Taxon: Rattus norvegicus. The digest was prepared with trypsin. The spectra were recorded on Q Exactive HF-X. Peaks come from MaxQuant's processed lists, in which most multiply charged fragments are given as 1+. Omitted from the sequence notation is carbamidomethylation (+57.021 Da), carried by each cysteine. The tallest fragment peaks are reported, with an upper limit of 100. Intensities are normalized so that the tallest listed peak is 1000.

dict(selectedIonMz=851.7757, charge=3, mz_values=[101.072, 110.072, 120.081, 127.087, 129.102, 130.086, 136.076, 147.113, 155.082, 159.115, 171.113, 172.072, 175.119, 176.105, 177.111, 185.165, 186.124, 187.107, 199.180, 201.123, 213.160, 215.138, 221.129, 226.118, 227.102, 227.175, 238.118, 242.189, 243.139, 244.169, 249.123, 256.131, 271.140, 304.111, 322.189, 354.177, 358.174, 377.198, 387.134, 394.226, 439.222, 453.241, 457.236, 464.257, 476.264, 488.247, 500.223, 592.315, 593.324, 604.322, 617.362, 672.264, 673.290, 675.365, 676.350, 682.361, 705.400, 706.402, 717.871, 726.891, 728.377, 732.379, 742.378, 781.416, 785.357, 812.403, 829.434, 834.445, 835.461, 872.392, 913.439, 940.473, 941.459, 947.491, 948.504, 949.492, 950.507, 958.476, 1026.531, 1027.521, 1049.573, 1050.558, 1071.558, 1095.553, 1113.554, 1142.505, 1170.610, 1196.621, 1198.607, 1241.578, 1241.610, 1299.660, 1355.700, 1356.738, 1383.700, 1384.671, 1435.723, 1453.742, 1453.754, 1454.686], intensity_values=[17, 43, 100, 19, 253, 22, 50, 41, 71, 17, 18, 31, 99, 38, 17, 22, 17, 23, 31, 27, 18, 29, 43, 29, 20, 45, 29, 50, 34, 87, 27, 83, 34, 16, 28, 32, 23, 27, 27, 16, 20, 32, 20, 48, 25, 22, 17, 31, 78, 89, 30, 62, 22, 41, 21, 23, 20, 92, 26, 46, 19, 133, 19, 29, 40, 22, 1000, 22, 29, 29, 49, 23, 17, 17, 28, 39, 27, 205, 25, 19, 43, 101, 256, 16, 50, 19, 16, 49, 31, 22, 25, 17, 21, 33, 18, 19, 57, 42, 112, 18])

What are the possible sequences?
LKPECLGDISVGNVLEPGAGAVMAR (near certain)

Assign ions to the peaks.
127.087: internal PG-CO
155.082: internal PG
171.113: internal LG
172.072: internal GN
175.119: y1
185.165: internal VL-CO
187.107: internal SV
201.123: internal IS
213.160: internal VL
226.118: internal PGA
227.102: internal PE
242.189: b2
271.140: internal VGN
354.177: internal PGAGA
358.174: internal SVGN
377.198: y3
387.134: internal PEC
476.264: y4
604.322: y6
672.264: internal PECLGD
675.365: y7
732.379: y8
812.403: y9-NH3
829.434: y9
913.439: b8
940.473: y10-H2O
941.459: y10-NH3
958.476: y10
1026.531: b9
1071.558: y11
1095.553: b10-H2O
1113.554: b10
1170.610: y12
1355.700: a13
1383.700: b13

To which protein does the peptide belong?
3-ketoacyl-CoA thiolase A, peroxisomal (Acaa1a, P21775), residues 88 to 112.